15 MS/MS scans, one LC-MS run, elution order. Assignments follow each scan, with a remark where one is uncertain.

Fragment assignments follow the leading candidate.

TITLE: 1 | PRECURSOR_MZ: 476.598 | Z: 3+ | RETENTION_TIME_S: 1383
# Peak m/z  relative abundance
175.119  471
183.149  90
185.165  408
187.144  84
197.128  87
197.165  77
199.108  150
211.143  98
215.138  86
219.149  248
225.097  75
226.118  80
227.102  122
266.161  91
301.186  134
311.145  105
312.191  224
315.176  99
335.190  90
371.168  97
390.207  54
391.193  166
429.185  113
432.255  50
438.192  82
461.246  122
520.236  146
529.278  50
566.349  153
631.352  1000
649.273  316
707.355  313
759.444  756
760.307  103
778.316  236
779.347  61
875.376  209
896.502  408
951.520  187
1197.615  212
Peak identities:
y1: 175.12
y3: 390.21
y4: 461.25
y6: 631.35
y7: 759.44
y8: 896.50
y11-H2O: 1197.62
a2: 185.17
int(HK): 266.16
Match: LVFGN[Deamidated]HKGLASQR, 0.90
Molecular formula: C63H102N20O18
Theoretical neutral mass: 1426.7681 Da
Share of listed intensity explained: 46%

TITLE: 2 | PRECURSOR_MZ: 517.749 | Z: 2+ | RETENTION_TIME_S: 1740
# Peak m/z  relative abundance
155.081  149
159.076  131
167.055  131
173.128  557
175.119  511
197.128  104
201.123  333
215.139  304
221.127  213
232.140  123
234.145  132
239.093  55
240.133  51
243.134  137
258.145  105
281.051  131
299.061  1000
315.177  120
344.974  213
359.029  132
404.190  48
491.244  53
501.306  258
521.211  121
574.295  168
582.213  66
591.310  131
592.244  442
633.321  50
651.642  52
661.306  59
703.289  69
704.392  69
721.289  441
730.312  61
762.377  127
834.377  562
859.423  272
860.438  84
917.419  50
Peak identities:
y1: 175.12
y2: 232.14
y4: 521.21
y5: 592.24
y6: 721.29
y7: 834.38
b2: 201.12
y6-H2O: 703.29
a2: 173.13
int(LE-CO): 215.14
int(LE): 243.13
Match: SLLEAC[Carbamidomethyl]EGR, 0.99
Molecular formula: C41H71N13O16S
Theoretical neutral mass: 1033.4862 Da
Share of listed intensity explained: 46%

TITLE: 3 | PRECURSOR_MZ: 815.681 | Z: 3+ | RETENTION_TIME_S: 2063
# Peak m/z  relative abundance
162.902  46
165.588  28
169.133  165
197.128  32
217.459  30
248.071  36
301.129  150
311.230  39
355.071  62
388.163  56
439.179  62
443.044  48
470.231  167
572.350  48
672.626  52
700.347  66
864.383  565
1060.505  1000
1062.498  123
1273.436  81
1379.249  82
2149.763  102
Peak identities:
y4: 470.23
y8: 864.38
y10: 1060.51
b2: 301.13
b3: 388.16
b8-H2O²⁺: 439.18
int(PV-CO): 169.13
int(PV): 197.13
int(SC[Carbamidomethyl]): 248.07
Match: HYSMSTTSC[Carbamidomethyl]GC[Carbamidomethyl]LPVSGSYHGEK, 0.60; alternatively something unlisted, 0.40

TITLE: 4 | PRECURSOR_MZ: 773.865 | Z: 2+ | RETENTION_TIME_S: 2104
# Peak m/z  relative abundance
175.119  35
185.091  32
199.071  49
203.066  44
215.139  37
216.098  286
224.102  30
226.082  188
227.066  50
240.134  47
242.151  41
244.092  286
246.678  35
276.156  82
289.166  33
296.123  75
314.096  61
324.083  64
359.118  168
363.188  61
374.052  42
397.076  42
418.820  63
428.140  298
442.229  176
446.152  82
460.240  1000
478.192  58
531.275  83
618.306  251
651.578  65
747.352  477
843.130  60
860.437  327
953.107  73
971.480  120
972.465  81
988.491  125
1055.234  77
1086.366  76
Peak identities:
y2: 276.16
y3: 363.19
y4: 460.24
y5: 531.28
y6: 618.31
y7: 747.35
y8: 860.44
y9: 988.49
b2: 244.09
b3: 359.12
b4: 446.15
y4-H2O: 442.23
b2-H2O: 226.08
b2-NH3: 227.07
b4-H2O: 428.14
a2: 216.10
int(PS): 185.09
int(DS): 203.07
int(IQ): 242.15
Match: N[Deamidated]QDSIQIESAPSEK, 0.95; alternatively NQ[Deamidated]DSIQIESAPSEK, 0.05
Molecular formula: C63H103N17O28
Theoretical neutral mass: 1545.7158 Da
Share of listed intensity explained: 77%

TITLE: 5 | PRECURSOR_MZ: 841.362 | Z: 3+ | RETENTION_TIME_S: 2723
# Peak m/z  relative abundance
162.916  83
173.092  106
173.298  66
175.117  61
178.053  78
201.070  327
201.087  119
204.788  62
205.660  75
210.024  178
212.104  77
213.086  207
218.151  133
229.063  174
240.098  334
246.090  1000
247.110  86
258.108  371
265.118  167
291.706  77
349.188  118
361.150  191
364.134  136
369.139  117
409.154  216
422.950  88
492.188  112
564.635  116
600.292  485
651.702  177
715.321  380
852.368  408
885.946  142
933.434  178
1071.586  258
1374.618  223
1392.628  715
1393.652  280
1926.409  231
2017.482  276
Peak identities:
y2: 218.15
y3: 349.19
y5: 600.29
y6: 715.32
y7: 852.37
y12: 1392.63
b2: 246.09
b3: 409.15
y12-H2O: 1374.62
b2-NH3: 229.06
b4-H2O: 492.19
int(TA): 173.09
int(AE): 201.09
int(PD): 213.09
int(EQ-H2O): 240.10
int(YT-H2O): 247.11
int(EQ): 258.11
int(YT): 265.12
Match: MNYTAEQEYPDLSQHN[Deamidated]NHMAK, 0.70; alternatively MNYTAEQEYPDLSQHNN[Deamidated]HMAK, 0.20

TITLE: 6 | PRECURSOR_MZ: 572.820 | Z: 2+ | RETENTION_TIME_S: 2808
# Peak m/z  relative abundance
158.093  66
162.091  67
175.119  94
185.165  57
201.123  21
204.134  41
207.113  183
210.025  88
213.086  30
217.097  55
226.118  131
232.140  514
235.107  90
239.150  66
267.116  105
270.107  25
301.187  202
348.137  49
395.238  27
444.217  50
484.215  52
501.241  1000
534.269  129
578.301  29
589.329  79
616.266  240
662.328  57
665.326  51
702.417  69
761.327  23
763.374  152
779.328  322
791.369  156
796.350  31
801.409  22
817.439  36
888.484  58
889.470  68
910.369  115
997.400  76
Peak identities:
y1: 175.12
y5: 589.33
y6: 702.42
y7: 817.44
y8: 888.48
y1-NH3: 158.09
b2-H2O: 239.15
Match: QKADITEALR, 0.90
Molecular formula: C48H85N15O17
Theoretical neutral mass: 1143.6248 Da
Share of listed intensity explained: 10%
Cleavage: one end was not made by the enzyme

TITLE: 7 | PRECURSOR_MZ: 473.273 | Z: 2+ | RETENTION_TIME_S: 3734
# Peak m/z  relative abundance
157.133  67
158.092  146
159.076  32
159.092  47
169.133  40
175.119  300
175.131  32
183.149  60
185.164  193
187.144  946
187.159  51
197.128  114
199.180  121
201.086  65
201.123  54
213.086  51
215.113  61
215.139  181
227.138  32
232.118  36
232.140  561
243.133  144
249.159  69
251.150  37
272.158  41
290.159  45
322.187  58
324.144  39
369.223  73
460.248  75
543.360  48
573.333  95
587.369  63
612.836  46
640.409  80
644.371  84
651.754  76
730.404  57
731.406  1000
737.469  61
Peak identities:
y1: 175.12
y2: 232.14
y4: 460.25
y5: 573.33
y6: 644.37
y7: 731.41
b2: 215.14
y1-NH3: 158.09
y2-NH3: 215.11
b2-H2O: 197.13
a2: 187.14
int(SA): 159.08
int(LS): 201.12
int(LSA): 272.16
Match: TLSALLDGR, 0.99
Molecular formula: C40H72N12O14
Theoretical neutral mass: 944.5291 Da
Share of listed intensity explained: 69%
Cleavage: one end was not made by the enzyme

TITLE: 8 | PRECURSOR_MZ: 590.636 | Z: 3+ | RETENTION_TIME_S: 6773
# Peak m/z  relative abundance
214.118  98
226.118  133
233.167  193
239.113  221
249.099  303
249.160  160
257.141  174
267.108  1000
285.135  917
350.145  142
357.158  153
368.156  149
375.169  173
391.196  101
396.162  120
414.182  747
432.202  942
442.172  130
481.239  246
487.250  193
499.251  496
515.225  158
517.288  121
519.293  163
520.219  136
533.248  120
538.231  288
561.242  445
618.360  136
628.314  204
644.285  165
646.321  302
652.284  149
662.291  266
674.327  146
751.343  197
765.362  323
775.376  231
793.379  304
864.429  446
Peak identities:
y4: 499.25
y5: 646.32
y6: 793.38
b3: 375.17
b4: 538.23
b7: 765.36
b8: 864.43
y4-H2O: 481.24
y5-H2O: 628.31
y6-H2O: 775.38
b3-H2O: 357.16
b4-H2O: 520.22
int(GGV): 214.12
int(HET-H2O): 350.15
int(HET): 368.16
int(YIGG): 391.20
int(FFH): 432.20
int(FHET): 515.23
int(FFHE): 561.24
Match: MDKYIGGVIFFHETL, 0.99
Molecular formula: C84H124N18O22S
Theoretical neutral mass: 1768.8858 Da
Share of listed intensity explained: 48%
Cleavage: one end was not made by the enzyme

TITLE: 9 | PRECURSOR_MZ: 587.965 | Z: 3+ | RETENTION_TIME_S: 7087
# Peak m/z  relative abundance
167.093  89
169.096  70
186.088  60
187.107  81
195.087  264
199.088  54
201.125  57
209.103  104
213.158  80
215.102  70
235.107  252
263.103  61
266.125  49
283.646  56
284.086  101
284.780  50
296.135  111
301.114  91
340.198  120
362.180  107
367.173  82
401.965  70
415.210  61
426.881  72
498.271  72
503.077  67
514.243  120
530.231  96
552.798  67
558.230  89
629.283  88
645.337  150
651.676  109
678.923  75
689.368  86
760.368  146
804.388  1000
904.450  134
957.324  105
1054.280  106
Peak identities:
y3: 340.20
y5: 498.27
y6: 645.34
y7: 760.37
b6: 689.37
b7: 804.39
int(GHA): 266.13
int(TGH): 296.14
int(GQD): 301.11
int(TGHA): 367.17
Match: KFDLGQDVVDFTGHAL, 0.90
Molecular formula: C80H120N20O25
Theoretical neutral mass: 1760.8733 Da
Share of listed intensity explained: 40%
Cleavage: one end was not made by the enzyme

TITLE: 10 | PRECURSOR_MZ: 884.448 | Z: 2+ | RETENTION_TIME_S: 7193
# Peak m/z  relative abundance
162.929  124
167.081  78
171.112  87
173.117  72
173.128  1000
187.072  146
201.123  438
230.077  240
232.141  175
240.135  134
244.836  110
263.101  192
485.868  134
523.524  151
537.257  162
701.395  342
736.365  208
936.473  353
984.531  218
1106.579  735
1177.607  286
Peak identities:
y6: 736.37
y8: 936.47
y10: 1106.58
y11: 1177.61
b2: 201.12
a2: 173.13
int(GI): 171.11
int(DA): 187.07
int(ND): 230.08
int(FD): 263.10
Match: SIFDAGAGISLNDNFVK, 0.90
Molecular formula: C79H122N20O26
Theoretical neutral mass: 1766.8839 Da
Share of listed intensity explained: 68%
Cleavage: one end was not made by the enzyme

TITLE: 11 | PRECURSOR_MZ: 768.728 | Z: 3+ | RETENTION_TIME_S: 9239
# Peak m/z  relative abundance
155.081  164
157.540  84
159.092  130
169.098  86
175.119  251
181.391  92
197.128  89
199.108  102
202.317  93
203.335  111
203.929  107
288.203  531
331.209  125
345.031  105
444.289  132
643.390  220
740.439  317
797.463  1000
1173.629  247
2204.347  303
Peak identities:
y1: 175.12
y3: 331.21
y4: 444.29
y6: 643.39
y7: 740.44
y8: 797.46
int(GP): 155.08
int(PA): 169.10
Match: LGPESQFSDFLDGLGPAQIVGR via the M+1 peak, 0.90
Molecular formula: C103H159N27O33
Theoretical neutral mass: 2302.1594 Da
Share of listed intensity explained: 54%

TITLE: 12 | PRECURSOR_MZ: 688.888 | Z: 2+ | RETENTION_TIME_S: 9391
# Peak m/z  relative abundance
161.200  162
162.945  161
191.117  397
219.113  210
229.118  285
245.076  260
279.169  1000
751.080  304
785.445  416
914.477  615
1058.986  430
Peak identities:
y2: 279.17
b7: 785.45
b8: 914.48
int(AF-CO): 191.12
int(AF): 219.11
int(VE): 229.12
int(DE): 245.08
Match: KVESLLDEIAFL, 0.85; alternatively something unlisted, 0.15
Molecular formula: C64H105N13O20
Theoretical neutral mass: 1375.7599 Da
Share of listed intensity explained: 75%
Cleavage: one end was not made by the enzyme

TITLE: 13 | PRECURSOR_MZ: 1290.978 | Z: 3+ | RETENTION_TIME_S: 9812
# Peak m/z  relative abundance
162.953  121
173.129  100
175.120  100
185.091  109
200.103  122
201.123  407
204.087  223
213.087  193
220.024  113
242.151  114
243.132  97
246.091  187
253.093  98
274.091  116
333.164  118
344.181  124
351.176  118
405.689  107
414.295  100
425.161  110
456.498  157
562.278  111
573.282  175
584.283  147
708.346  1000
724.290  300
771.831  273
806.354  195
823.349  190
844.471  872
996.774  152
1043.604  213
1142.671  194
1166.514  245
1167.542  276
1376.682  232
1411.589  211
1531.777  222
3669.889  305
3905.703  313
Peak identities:
y8: 844.47
y10: 1043.60
y11: 1142.67
y14: 1531.78
b3: 351.18
b6: 724.29
b7: 823.35
b10: 1166.51
b12: 1411.59
b13²⁺: 771.83
y4-NH3²⁺: 201.12
b3-H2O: 333.16
int(TEL): 344.18
Match: NVHDEEVTELMNMIQAAQVSVEMEVAKPDLTSALK via the M+1 peak, 0.90
Molecular formula: C164H273N43O58S3
Theoretical neutral mass: 3868.8897 Da
Share of listed intensity explained: 41%

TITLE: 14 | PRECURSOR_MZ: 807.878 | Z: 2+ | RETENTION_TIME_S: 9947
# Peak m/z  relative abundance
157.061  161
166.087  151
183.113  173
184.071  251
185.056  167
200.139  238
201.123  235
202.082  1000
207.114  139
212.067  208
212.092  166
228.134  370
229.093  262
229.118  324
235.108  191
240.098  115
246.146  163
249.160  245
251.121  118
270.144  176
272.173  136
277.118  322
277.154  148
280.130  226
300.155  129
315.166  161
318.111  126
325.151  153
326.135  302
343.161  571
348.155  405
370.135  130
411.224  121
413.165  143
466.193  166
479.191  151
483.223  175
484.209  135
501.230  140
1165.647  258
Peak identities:
y2: 246.15
b2: 202.08
b3: 315.17
b5: 501.23
y2-H2O: 228.13
y2-NH3: 229.12
y3-NH3: 343.16
b2-H2O: 184.07
b2-NH3: 185.06
b4-NH3: 413.17
b5-H2O: 483.22
b5-NH3: 484.21
int(IDA): 300.16
int(DAM): 318.11
int(FEA): 348.16
Match: SNIDAMFEAYINNL, 0.80; alternatively something unlisted, 0.20

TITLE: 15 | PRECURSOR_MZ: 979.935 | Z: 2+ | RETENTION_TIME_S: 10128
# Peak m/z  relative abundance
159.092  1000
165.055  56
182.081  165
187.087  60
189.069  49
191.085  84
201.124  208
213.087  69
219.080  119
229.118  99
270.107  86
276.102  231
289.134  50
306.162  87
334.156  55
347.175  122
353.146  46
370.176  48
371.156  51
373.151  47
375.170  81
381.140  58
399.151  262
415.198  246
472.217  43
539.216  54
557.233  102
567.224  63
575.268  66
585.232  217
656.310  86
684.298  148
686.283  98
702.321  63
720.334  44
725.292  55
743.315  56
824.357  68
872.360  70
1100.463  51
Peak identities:
y1: 182.08
b2: 229.12
b3: 415.20
b6: 720.33
b6-H2O: 702.32
b10-H2O: 1100.46
a2: 201.12
int(MG): 189.07
int(SM-CO): 191.09
int(PD): 213.09
int(SM): 219.08
int(PDG): 270.11
int(SMG): 276.10
int(WF-CO): 306.16
int(WF): 334.16
int(GTPD): 371.16
int(GEW): 373.15
int(VSMG): 375.17
int(PDGE): 399.15
int(GEWV): 472.22
int(PDGEW): 585.23
int(PDGEWV): 684.30
imm(W): 159.09
Match: DIWFGTPDGEWVSMGVY, 0.80; alternatively something unlisted, 0.20

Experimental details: The study asks how the proteome of the anoxia-tolerant crucian carp responds to anoxia and reoxygenation. Brain, heart and liver from fish kept in normoxia, five days of anoxia, or five days of anoxia plus one day of reoxygenation (six fish per group) were analysed by label-free proteomics. The sample: organism: Carassius carassius. Digestion protease: trypsin. The instrument in this experiment was Q Exactive.